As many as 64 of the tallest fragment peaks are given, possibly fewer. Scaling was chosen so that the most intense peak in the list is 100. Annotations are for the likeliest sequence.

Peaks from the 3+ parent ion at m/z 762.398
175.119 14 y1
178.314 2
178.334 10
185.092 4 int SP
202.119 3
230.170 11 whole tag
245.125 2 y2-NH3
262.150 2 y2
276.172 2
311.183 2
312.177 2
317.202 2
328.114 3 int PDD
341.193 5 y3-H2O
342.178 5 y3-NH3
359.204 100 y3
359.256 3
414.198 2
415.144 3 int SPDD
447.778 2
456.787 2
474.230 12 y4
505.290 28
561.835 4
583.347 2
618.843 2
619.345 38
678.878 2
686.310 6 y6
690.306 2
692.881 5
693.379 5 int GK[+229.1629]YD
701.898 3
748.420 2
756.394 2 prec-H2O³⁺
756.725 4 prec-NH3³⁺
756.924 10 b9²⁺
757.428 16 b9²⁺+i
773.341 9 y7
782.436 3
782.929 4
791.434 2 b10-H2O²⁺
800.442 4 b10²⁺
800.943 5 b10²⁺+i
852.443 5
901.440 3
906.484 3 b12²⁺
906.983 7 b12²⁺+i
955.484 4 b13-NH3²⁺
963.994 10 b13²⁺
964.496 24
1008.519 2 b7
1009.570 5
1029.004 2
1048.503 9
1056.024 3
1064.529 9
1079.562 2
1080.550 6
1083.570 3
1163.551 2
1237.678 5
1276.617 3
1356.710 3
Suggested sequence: SGK[+229.1629]YDLDFK[+229.1629]SPDDPSR [fairly high, 90%]
Formula: C95[13C]8H159N23[15N]2O33 | Monoisotopic mass: 2284.1741 Da | Matched intensity: 55% | Bond coverage: 7 of 15 | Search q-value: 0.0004 | Protein match: Alpha-enolase (ENO1, P06733) | Position in protein: 254-269 | Residues the ladder does not order: S1-D7, F8-K9, P11-D12

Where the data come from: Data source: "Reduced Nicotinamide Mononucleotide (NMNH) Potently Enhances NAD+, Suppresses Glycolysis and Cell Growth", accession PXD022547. Material from Homo sapiens was analysed. The enzyme used for digestion was trypsin. Run on Orbitrap Fusion Lumos, fragmented with HCD.